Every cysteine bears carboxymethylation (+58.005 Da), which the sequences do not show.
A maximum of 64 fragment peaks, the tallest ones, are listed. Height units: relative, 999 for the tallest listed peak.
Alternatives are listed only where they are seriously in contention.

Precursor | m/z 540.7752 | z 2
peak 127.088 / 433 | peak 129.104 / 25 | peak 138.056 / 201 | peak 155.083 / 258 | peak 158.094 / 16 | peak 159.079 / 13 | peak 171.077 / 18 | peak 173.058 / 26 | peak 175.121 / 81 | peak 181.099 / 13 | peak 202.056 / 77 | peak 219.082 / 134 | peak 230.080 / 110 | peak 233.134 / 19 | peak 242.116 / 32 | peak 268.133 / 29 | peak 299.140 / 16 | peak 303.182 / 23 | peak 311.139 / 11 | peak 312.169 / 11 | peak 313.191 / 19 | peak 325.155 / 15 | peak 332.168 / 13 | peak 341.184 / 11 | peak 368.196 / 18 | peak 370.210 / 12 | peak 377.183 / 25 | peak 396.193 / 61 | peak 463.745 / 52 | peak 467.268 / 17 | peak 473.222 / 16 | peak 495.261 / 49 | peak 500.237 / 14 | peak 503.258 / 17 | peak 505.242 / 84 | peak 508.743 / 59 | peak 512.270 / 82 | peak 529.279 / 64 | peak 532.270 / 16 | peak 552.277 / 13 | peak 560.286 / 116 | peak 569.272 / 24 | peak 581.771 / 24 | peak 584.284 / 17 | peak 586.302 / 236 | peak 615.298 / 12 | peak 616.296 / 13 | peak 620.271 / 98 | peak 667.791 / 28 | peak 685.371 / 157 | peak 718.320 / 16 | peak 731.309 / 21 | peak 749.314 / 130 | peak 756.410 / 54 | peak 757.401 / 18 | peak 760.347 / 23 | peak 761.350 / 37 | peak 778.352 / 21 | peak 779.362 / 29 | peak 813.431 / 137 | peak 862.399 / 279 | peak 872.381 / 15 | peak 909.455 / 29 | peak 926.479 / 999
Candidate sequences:
  GPP(+15.99)GAVGP(+15.99)SGPR (uncertain, 55%)
  GPP(+15.99)GAVGPSGP(+15.99)R (outside chance, 20%)
Too few site-determining ions to place the modification firmly.
Precursor neutral mass: 1079.536 Da
Ion assignments under the best match:
peak 127.088 / 433 <a2> | peak 129.104 / 25 <unassigned> | peak 138.056 / 201 <unassigned> | peak 155.083 / 258 <b2> | peak 158.094 / 16 <y1-NH3> | peak 159.079 / 13 <unassigned> | peak 171.077 / 18 <internal P(+15.99)G> | peak 173.058 / 26 <unassigned> | peak 175.121 / 81 <y1> | peak 181.099 / 13 <unassigned> | peak 202.056 / 77 <unassigned> | peak 219.082 / 134 <unassigned> | peak 230.080 / 110 <unassigned> | peak 233.134 / 19 <unassigned> | peak 242.116 / 32 <internal P(+15.99)GA> | peak 268.133 / 29 <b3> | peak 299.140 / 16 <unassigned> | peak 303.182 / 23 <unassigned> | peak 311.139 / 11 <unassigned> | peak 312.169 / 11 <y3-NH3> | peak 313.191 / 19 <unassigned> | peak 325.155 / 15 <b4> | peak 332.168 / 13 <unassigned> | peak 341.184 / 11 <internal P(+15.99)GAV> | peak 368.196 / 18 <a5> | peak 370.210 / 12 <unassigned> | peak 377.183 / 25 <unassigned> | peak 396.193 / 61 <b5> | peak 463.745 / 52 <y10++> | peak 467.268 / 17 <a6> | peak 473.222 / 16 <unassigned> | peak 495.261 / 49 <b6> | peak 500.237 / 14 <unassigned> | peak 503.258 / 17 <unassigned> | peak 505.242 / 84 <unassigned> | peak 508.743 / 59 <unassigned> | peak 512.270 / 82 <y11++> | peak 529.279 / 64 <y5> | peak 532.270 / 16 <prec-NH3++> | peak 552.277 / 13 <unassigned> | peak 560.286 / 116 <unassigned> | peak 569.272 / 24 <y6-NH3> | peak 581.771 / 24 <unassigned> | peak 584.284 / 17 <unassigned> | peak 586.302 / 236 <y6> | peak 615.298 / 12 <unassigned> | peak 616.296 / 13 <unassigned> | peak 620.271 / 98 <unassigned> | peak 667.791 / 28 <unassigned> | peak 685.371 / 157 <y7> | peak 718.320 / 16 <unassigned> | peak 731.309 / 21 <unassigned> | peak 749.314 / 130 <unassigned> | peak 756.410 / 54 <y8> | peak 757.401 / 18 <unassigned> | peak 760.347 / 23 <unassigned> | peak 761.350 / 37 <unassigned> | peak 778.352 / 21 <unassigned> | peak 779.362 / 29 <unassigned> | peak 813.431 / 137 <y9> | peak 862.399 / 279 <unassigned> | peak 872.381 / 15 <unassigned> | peak 909.455 / 29 <y10-NH3> | peak 926.479 / 999 <y10>

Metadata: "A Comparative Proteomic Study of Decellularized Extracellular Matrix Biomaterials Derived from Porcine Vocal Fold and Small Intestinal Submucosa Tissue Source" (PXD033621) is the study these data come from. The material is from Sus scrofa. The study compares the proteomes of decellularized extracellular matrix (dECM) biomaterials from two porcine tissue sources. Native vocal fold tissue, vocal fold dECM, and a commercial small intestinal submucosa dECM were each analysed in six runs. Sample details: material: small intestinal submucosa; treatment: decellularized (commercial). Digestion protease: trypsin. Instrument: Orbitrap Fusion.